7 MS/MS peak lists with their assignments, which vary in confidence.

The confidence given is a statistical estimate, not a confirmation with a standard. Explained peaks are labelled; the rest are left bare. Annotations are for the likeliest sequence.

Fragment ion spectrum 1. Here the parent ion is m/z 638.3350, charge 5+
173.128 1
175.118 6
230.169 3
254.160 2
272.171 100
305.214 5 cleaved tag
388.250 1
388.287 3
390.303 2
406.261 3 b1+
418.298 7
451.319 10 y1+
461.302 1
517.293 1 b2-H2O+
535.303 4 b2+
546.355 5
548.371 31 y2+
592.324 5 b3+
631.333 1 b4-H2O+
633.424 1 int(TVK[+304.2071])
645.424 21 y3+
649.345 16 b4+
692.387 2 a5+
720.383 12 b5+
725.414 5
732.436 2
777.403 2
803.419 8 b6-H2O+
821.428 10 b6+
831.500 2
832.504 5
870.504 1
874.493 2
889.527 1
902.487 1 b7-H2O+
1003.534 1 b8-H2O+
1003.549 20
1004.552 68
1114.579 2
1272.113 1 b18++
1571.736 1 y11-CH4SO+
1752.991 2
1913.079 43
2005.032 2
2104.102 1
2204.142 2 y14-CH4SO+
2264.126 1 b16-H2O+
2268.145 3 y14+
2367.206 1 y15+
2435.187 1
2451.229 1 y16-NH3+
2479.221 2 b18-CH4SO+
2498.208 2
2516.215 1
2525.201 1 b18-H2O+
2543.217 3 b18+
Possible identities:
1. [+304.2071]-TEGGATVTVK[+304.2071]DDQVFSM[+15.9949]NPPK[+304.2071] plus a calcium ion in place of two protons (+37.947 Da), site not determined (prob. 90%)
From protein: Myosin-4 (Myh4, Q5SX39)
Position in protein: 64-84

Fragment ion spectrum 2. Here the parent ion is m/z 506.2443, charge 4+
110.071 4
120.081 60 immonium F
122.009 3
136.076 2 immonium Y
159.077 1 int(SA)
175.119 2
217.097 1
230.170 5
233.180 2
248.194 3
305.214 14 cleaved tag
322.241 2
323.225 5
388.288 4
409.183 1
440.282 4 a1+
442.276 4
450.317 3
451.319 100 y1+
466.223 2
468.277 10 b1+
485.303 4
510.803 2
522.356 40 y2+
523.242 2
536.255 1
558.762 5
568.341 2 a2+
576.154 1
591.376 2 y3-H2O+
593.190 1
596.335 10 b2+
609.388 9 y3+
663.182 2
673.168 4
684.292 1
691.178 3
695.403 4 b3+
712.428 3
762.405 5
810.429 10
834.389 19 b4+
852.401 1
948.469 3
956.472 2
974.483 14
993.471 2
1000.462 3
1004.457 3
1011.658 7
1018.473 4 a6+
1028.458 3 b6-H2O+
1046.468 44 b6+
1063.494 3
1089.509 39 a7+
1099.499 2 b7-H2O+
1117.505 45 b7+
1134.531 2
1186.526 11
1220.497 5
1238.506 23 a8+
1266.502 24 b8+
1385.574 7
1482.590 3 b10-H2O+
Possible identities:
1. [+304.2071]-YQVDPDAC[+45.9877]FSAK[+304.2071] + an aluminium ion in place of three protons (+23.958 Da) (site open) (prob. 40%)
2. none of these (prob. 60%)

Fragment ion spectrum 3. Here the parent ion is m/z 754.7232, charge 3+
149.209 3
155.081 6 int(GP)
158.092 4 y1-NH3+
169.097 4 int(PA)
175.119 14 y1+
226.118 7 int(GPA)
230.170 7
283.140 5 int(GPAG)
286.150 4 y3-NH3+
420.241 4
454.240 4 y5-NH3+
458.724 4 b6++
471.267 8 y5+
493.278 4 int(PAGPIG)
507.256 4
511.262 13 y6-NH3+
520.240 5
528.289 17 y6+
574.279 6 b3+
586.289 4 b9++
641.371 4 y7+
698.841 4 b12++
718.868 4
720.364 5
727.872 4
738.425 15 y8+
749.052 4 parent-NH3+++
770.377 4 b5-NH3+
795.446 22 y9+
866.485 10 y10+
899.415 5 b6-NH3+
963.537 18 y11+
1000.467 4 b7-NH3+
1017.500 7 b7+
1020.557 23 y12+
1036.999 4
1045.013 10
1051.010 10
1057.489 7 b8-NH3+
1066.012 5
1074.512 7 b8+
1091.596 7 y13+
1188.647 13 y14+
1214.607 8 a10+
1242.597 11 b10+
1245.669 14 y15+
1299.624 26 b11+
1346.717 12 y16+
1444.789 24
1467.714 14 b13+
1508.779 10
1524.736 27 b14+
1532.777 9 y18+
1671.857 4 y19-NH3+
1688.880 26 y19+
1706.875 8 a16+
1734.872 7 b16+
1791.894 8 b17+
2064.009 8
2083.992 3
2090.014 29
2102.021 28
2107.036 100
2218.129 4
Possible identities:
1. [+304.2071]-N[-17.0265]GDRGETGPAGPAGPIGPAGAR (prob. 70%)
2. none of these (prob. 30%)

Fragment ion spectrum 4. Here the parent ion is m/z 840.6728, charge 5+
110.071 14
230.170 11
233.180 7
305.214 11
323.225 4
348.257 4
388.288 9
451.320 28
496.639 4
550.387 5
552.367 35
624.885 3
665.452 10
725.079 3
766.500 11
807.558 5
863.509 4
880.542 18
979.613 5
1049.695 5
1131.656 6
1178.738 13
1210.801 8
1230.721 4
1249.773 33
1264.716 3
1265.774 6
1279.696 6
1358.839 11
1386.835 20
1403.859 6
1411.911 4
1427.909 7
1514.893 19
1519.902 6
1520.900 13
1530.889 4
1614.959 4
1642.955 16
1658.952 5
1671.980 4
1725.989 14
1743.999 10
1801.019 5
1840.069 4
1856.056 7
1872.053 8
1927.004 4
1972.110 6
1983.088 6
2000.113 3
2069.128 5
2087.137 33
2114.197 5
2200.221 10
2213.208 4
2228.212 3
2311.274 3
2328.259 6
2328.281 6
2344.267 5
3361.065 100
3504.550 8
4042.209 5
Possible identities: no peptide assigned

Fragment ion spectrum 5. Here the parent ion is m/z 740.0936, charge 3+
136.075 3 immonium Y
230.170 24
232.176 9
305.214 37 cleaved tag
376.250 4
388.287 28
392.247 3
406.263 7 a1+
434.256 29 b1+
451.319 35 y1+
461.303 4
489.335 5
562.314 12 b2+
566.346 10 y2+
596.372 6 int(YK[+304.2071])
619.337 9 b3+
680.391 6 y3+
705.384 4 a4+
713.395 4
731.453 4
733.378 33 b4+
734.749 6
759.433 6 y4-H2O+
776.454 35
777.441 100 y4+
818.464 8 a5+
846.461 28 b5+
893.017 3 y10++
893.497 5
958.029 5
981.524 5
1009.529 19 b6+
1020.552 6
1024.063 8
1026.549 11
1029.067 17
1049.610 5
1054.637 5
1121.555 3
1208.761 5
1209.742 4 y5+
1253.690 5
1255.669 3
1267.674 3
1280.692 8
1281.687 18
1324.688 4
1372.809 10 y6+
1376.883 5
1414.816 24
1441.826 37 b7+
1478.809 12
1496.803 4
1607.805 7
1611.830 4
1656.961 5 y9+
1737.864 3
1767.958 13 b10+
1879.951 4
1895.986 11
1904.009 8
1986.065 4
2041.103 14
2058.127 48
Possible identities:
1. [+304.2071]-EQGNIYK[+304.2071]PNN[+0.9840]K[+304.2071] (prob. 99%)
Mods: a TMTpro tag on the N-terminus, a TMTpro tag on K7, deamidation on N10 and a TMTpro tag on K11
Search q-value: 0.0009
From protein: Caveolin-1 (Cav1, P49817)
Position in protein: 20-30

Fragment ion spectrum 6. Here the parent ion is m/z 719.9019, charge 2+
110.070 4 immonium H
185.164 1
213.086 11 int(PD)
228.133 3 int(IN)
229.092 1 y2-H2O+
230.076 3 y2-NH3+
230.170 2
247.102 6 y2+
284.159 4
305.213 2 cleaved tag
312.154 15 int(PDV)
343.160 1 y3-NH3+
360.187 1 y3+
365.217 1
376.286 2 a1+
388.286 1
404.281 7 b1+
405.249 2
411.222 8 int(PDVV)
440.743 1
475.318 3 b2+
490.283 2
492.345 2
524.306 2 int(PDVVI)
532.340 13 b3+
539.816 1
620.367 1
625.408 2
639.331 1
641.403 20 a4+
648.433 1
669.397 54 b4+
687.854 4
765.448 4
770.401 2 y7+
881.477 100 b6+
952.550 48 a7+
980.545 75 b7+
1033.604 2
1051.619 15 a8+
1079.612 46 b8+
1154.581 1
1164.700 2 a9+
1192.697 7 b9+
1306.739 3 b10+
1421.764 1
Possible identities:
1. [+304.2071]-VAGHPDVVINN (prob. 99%)
Mods: a TMTpro tag on the N-terminus
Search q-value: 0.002
From protein: 2,4-dienoyl-CoA reductase [(3E)-enoyl-CoA-producing], mitochondrial (Decr1, Q9CQ62)
Position in protein: 134-144

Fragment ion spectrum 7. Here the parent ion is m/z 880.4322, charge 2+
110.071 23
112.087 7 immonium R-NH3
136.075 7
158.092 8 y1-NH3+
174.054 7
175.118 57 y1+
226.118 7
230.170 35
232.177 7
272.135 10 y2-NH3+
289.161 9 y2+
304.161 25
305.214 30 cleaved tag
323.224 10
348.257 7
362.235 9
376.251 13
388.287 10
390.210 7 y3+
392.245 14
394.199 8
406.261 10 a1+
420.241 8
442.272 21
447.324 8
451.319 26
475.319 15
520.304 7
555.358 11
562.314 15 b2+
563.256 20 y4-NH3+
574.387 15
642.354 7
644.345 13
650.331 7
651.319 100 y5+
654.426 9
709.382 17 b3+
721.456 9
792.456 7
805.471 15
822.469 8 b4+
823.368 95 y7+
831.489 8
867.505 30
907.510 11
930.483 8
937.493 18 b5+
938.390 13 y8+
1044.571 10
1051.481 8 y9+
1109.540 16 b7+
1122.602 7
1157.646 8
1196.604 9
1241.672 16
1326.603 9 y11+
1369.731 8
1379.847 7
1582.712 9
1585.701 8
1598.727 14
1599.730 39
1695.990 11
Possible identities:
1. [+304.2071]-EQFLDGDAW[+3.9949]TNR (prob. 90%)
Mods: a TMTpro tag on the N-terminus and oxidation to kynurenine on W9
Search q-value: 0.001
From protein: Calreticulin (Calr, P14211)
Position in protein: 25-36

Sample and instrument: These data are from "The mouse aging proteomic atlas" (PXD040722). Taxon: Mus musculus. Enzyme used for proteolysis: trypsin. What were the spectra measured on? Orbitrap Fusion Lumos.